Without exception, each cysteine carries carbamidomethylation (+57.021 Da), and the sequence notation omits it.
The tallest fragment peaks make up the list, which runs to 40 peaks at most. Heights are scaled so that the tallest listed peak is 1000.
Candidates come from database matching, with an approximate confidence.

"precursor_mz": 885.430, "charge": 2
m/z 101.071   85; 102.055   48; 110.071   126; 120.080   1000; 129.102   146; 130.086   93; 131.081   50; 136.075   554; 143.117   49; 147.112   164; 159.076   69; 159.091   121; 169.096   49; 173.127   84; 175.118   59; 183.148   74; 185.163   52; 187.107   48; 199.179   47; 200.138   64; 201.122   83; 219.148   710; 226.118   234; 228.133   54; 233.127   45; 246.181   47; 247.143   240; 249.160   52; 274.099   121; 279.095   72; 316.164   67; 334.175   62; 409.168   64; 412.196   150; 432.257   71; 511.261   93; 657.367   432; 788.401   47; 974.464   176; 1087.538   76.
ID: FVSADYIDAMPQWVK (very strong, 99%)
Elemental formula: C83H120N18O23S
Theoretical neutral mass: 1768.8494 Da
Explained intensity: 85%
Cleavages seen: 9 of 14
Measured neutral mass: 1768.845 Da
Order not fixed by the main ion series: F1-V2, A4-Y6, D8-A9, P11-Q12
Identified fragments: 101.07 [imm(Q)], 120.08 [imm(F)], 129.10 [y1-H2O+], 130.09 [y1-NH3+], 131.08 [int SA-CO], 136.08 [imm(Y)], 147.11 [y1+], 159.08 [int SA], 159.09 [imm(W)], 169.10 [int VS-H2O], 187.11 [int VS], 219.15 [a2+], 226.12 [int PQ], 246.18 [y2+], 247.14 [b2+], 274.10 [int SAD], 279.10 [int DY], 316.16 [b3-H2O+], 334.18 [b3+], 412.20 [int PQW], 432.26 [y3+], 511.26 [int PQWV], 657.37 [y5+], 788.40 [y6+], 974.46 [y8+], 1087.54 [y9+]

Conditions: Proteins were cut into peptides with trypsin. What were the spectra measured on? Q Exactive. Fragment peaks have been charge-reduced to 1+ wherever their charge could be determined.